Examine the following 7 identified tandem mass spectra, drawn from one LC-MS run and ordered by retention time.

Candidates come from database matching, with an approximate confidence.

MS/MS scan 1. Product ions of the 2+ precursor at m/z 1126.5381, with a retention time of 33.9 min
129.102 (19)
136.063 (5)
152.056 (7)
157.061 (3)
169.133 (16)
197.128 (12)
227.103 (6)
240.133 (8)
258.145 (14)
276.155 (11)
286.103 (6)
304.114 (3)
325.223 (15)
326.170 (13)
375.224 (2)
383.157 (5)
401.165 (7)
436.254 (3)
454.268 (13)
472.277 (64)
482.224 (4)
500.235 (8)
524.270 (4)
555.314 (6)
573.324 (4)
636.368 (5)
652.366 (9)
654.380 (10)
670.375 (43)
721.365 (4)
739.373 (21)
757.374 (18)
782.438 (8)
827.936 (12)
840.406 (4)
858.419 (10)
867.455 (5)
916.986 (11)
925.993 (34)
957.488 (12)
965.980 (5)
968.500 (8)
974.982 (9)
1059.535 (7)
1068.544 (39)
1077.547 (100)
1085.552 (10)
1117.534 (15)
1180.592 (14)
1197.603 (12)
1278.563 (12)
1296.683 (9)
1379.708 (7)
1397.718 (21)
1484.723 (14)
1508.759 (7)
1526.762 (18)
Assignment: SSEPVKETVQTTQS[Phospho]PTPVEK
Probability: 0.95
Backbone bonds with an ion: 12 of 19
Residues whose order the peaks leave open: S1-E3, K6-E7, T11-S14, E19-K20
Peak identities:
precursor-H3PO4²⁺ 1077.547
y4 472.277
y6 670.375
y17-H3PO4²⁺ 925.993
y1-H2O 129.102
y14-H3PO4 1526.762
b7 757.374
int PV-CO 169.133
int PVK 325.223
precursor-H2O²⁺ 1117.534
b14-H3PO4 1484.723
y2-H2O 258.145
int EPV 326.170
y4-H2O 454.268
y15-H3PO4²⁺ 827.936
y11-NH3 1278.563
int PV 197.128
b9 957.488
y11-H3PO4 1197.603
y2 276.155
b8 858.419
b10 1085.552
int PVKETV 654.380
y17²⁺ 974.982
y12-H3PO4 1296.683
y6-H2O 652.366
y9-H3PO4 968.500
b5 500.235
b4 401.165
b3-H2O 286.103
y5-H2O 555.314
int EP 227.103
y17-H2O²⁺ 965.980
y8-H3PO4 867.455
b4-H2O 383.157
b5-H2O 482.224
b8-H2O 840.406
y5 573.324
int PTPVE 524.270
b3 304.114
b2-H2O 157.061
y3 375.224

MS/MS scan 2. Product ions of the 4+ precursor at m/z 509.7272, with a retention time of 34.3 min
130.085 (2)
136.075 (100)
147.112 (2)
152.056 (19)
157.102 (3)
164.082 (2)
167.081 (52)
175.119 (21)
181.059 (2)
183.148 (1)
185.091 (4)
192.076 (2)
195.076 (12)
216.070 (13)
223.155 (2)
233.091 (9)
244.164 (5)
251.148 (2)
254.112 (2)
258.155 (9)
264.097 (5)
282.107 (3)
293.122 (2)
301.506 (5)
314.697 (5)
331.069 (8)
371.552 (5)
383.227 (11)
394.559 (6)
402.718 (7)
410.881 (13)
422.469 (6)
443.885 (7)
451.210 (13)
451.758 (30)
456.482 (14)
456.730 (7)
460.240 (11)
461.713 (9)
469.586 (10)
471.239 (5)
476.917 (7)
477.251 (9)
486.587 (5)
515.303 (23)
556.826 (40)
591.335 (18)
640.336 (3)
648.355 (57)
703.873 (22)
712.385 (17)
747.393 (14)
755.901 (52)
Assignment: YS[Phospho]PSQNS[Phospho]PIHHIPSRR
Probability: 0.85
Runners-up: Y[Phospho]SPSQNS[Phospho]PIHHIPSRR (prob. 0.15)
Backbone bonds with an ion: 7 of 15
Residues whose order the peaks leave open: Y1-S2, P3-S7, P8-I9, P13-R15
Peak identities, assuming the first:
imm Y 136.075
y11-H3PO4²⁺ 648.355
int PS-H2O 167.081
y13-H3PO4²⁺ 755.901
y9²⁺ 556.826
y7²⁺ 451.758
y4 515.303
y1 175.119
y10-H3PO4²⁺ 591.335
y12-H3PO4²⁺ 712.385
y6²⁺ 383.227
y4²⁺ 258.155
b2-H3PO4 233.091
b2 331.069
y5²⁺ 314.697
y7³⁺ 301.506
y9³⁺ 371.552
int PS 185.091
int IH 251.148
int IH-CO 223.155

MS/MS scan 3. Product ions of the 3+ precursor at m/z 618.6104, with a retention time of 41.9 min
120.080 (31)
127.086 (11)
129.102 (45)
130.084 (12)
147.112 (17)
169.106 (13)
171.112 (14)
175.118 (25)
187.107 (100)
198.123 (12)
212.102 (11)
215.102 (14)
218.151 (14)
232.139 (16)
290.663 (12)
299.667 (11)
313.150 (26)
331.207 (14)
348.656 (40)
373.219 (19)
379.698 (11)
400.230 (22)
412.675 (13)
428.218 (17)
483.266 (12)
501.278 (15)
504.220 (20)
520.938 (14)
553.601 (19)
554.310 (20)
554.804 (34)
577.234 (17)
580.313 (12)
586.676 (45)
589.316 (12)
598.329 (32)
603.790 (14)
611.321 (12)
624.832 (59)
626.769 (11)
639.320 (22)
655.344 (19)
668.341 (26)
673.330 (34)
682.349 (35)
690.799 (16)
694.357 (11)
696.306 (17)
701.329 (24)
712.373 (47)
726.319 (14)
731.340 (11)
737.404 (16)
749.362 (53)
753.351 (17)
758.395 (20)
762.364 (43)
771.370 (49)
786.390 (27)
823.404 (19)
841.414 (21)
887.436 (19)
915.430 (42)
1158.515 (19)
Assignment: DVGRPNFEEGGPTS[Phospho]VGR
Probability: 0.95
Backbone bonds with an ion: 9 of 16
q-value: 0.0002
Residues whose order the peaks leave open: D1-V2, G3-R4, P5-N6, E9-G11, P12-S14
Peak identities:
a2 187.107
y15-H3PO4²⁺ 771.370
y8-H3PO4 712.373
b8 915.430
y6²⁺ 348.656
y6-H3PO4 598.329
imm F 120.080
b7 786.390
int GGPT 313.150
y1 175.118
b6 639.320
y4-H3PO4 400.230
y9-H3PO4 841.414
a7 758.395
b11 1158.515
a8 887.436
y7-H3PO4 655.344
b4 428.218
y6 696.306
y2 232.139
y5-H3PO4 501.278
y3 331.207
b2 215.102
a6 611.321
y6-H3PO4²⁺ 299.667
int PN 212.102

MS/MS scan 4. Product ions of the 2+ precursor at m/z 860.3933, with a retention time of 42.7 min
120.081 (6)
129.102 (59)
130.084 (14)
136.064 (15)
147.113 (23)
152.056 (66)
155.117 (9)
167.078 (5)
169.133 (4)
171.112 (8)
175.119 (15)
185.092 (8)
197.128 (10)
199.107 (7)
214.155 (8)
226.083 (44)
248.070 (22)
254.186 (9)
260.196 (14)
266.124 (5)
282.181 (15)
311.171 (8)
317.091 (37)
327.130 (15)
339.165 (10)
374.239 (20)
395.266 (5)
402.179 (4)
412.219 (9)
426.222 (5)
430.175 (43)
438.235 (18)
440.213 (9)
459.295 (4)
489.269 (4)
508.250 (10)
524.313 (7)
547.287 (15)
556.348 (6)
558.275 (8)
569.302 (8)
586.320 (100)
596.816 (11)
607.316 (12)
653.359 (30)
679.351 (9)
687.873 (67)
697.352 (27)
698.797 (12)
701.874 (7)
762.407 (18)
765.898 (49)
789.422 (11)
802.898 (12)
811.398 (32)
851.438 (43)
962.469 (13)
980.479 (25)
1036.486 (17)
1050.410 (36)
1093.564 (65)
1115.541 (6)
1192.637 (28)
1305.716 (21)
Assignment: SC[Carbamidomethyl]S[Phospho]LVLEHQPDNIK
Probability: 0.99
Backbone bonds with an ion: 11 of 13
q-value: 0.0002
Residues whose order the peaks leave open: S1-C2, H8-Q9
Peak identities:
y5 586.320
y12-H3PO4²⁺ 687.873
y9 1093.564
y1-H2O 129.102
y7 851.438
b4-H3PO4 430.175
b3-H3PO4 317.091
precursor-H3PO4²⁺ 811.398
y11²⁺ 653.359
y10 1192.637
y6-NH3 697.352
y8 980.479
y1 147.113
b2 248.070
y11 1305.716
y3 374.239
b9-H3PO4 1036.486
y9²⁺ 547.287
int PDN 327.130
y1-NH3 130.084
y2 260.196
y8-H2O 962.469
y10²⁺ 596.816
int LEHQ 508.250
int PDNI 440.213
y7²⁺ 426.222
int HQ 266.124
y4 489.269

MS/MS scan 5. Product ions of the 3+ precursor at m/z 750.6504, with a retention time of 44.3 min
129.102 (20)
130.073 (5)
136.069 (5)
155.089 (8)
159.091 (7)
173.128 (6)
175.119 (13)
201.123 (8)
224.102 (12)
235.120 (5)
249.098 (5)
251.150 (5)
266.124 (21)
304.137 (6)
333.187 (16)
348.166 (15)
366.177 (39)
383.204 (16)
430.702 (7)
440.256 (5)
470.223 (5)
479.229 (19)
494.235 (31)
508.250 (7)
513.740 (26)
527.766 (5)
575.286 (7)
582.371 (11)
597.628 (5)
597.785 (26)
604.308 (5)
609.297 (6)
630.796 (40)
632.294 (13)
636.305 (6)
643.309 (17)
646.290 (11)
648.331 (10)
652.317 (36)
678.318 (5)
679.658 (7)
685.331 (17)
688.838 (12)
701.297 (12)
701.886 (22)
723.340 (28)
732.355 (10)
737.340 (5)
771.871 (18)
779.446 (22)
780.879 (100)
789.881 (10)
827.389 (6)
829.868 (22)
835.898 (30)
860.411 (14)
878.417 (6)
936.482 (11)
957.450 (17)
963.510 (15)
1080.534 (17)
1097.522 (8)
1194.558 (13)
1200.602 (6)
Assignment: DLHQPSLS[Phospho]PAS[Phospho]PHSQGFER
Probability: 0.98
Backbone bonds with an ion: 9 of 18
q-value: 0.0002
Residues whose order the peaks leave open: D1-H3, P5-S6, L7-S11, G16-E18
Peak identities:
b3 366.177
b4 494.235
y6 723.340
y11-H3PO4²⁺ 597.785
y9-H3PO4²⁺ 513.740
y15-H3PO4²⁺ 829.868
y8²⁺ 479.229
y8 957.450
b3-H2O 348.166
y1 175.119
y11-H3PO4 1194.558
a2 201.123
y7²⁺ 430.702
y4 508.250
y5 636.305
y8-H2O²⁺ 470.223
b6 678.318

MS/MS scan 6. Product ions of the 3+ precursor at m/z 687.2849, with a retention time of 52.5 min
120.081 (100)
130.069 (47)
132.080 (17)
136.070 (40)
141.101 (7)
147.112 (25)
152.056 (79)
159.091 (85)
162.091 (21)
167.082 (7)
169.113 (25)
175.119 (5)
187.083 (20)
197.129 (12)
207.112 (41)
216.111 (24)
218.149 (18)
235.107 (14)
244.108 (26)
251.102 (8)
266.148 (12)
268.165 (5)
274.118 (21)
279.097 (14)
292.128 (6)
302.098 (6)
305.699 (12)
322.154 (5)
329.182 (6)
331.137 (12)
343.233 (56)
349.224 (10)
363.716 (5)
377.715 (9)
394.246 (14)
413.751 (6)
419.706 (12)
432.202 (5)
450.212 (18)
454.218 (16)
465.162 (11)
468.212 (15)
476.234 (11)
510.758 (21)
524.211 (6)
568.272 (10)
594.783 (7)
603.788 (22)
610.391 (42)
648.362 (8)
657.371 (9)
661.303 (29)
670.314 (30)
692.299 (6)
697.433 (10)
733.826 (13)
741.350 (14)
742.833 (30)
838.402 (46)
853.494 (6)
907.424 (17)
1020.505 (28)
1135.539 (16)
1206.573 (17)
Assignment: FSGWYDADLS[Phospho]PAGHEEAK
Probability: 0.99
Backbone bonds with an ion: 8 of 17
Residues whose order the peaks leave open: F1-S2, W4-S10, G13-H14
Peak identities:
imm F 120.081
imm W 159.091
y8 838.402
a2 207.112
y6 670.314
y14-H3PO4²⁺ 742.833
y13-H3PO4²⁺ 661.303
y10-H3PO4 1020.505
int GW 244.108
y1 147.112
int GW-CO 216.111
y12-H3PO4²⁺ 603.788
b3-H2O 274.118
y10-H3PO4²⁺ 510.758
y2 218.149
y12-H3PO4 1206.573
y9-H3PO4 907.424
y9-H3PO4²⁺ 454.218
y11-H3PO4 1135.539
b2 235.107
y7 741.350
int YD 279.097
int SGW 331.137
y8²⁺ 419.706
y4 476.234
int YDAD 465.162
y11-H3PO4²⁺ 568.272
int YD-CO 251.102
b3 292.128
y3-H2O 329.182
int DAD 302.098

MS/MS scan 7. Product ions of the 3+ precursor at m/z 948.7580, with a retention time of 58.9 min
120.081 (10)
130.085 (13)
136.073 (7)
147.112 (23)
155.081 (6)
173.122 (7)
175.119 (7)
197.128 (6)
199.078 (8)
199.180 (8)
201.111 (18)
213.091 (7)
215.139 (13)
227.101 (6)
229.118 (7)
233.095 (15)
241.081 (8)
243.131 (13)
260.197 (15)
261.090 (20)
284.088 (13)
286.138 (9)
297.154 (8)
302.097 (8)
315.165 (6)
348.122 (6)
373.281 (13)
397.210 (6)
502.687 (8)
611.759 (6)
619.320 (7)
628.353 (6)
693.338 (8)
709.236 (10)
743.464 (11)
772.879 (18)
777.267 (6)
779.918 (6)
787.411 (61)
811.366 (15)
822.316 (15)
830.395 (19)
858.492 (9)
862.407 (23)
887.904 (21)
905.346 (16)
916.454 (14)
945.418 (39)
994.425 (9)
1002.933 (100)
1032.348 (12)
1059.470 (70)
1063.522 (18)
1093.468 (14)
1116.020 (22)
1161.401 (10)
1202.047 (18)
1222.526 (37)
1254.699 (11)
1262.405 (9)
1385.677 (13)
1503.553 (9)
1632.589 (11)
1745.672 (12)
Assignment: AY[Phospho]HEQLTVAEITNAC[Carbamidomethyl]FEPANQMVK
Probability: 0.90
Backbone bonds with an ion: 10 of 23
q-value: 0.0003
Residues whose order the peaks leave open: A1-Q5, T7-A9, I11-A14, P18-A19, N20-V23
Peak identities:
y7 787.411
y1 147.112
y9 1063.522
b7-H2O 905.346
b14²⁺ 811.366
b6 822.316
b9 1093.468
y8 916.454
y1-NH3 130.085
b5 709.236
imm F 120.081
y5 619.320
imm Y 136.073
b10²⁺ 611.759

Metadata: Sampled organism(s): Homo sapiens. Urea lysis, trypsin digestion, Oasis HLB desalting, TiO2 phosphopeptide enrichment; LC-MS/MS on Dionex UltiMate 3000 with Q Exactive Plus, 60 min gradient, data-dependent HCD acquisition. Enzyme: trypsin. Data acquired on Q Exactive Plus.